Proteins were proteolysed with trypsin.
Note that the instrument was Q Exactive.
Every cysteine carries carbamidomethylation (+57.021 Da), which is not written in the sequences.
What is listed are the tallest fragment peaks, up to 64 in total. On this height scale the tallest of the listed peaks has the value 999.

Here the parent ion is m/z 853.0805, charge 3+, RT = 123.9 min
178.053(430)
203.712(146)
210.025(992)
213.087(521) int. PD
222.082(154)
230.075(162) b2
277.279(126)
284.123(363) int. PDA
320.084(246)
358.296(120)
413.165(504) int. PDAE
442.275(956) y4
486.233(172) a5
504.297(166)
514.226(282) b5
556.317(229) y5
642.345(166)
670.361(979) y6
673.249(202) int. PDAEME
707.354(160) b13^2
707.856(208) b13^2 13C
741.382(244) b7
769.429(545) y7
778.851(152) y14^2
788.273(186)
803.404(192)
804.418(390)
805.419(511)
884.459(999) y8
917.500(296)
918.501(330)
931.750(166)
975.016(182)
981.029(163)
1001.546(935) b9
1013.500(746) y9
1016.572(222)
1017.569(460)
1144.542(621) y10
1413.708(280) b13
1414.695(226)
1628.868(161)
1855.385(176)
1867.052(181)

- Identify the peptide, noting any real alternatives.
  NDGNLKVIFPDAEMEDVNNPGLR [99%]

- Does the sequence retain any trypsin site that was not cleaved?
  Total missed: 1 (after K6).